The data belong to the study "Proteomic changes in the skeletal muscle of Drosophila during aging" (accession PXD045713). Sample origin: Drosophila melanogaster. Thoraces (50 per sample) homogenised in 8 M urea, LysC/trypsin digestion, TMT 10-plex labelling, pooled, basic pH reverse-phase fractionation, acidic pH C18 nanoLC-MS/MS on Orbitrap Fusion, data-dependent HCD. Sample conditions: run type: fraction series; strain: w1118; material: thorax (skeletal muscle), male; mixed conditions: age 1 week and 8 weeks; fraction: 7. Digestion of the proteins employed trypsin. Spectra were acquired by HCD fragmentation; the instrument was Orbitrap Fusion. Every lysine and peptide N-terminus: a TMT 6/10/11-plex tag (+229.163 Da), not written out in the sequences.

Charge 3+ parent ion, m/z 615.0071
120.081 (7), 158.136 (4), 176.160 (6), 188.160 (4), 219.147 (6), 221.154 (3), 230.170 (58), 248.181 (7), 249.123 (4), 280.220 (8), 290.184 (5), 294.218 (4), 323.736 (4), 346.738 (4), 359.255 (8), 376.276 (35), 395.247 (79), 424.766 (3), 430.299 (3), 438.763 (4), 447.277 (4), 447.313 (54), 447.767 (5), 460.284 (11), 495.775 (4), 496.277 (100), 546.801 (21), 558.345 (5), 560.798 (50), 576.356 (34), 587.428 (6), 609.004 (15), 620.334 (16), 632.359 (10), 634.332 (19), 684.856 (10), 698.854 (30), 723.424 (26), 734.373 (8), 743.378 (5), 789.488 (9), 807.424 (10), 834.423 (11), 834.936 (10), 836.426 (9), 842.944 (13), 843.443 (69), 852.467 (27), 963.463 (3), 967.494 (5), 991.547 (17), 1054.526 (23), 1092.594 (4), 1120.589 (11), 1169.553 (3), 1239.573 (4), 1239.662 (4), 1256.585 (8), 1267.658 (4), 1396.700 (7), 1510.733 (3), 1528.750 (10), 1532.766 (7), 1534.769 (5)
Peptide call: KSDSDEFEAK (confidence 99%)
Mods: only the fixed ones
Molecular formula: C72[13C]12H134N15[15N]3O27
Monoisotopic mass: 1841.9979 Da
Precursor error: +0.8 ppm
Matched intensity: 68%
Order not shown by the fragments: none
Peak labels: F immonium at 120.081, tag ion at 230.170, b1++ at 294.218, y1 at 376.276, b3++ at 395.247, b4++ at 438.763, y2 at 447.313, b5++ at 496.277, y3-H2O at 558.345, b6++ at 560.798, y3 at 576.356, b1 at 587.428, precursor-H2O+++ at 609.004, b7++ at 634.332, b8++ at 698.854, y4 at 723.424, b9++ at 734.373, b3 at 789.488, y5 at 852.467, y6 at 967.494, b5 at 991.547, y7 at 1054.526, a6 at 1092.594, b6 at 1120.589, y8 at 1169.553, a7 at 1239.662, y9 at 1256.585, b7 at 1267.658, b8 at 1396.700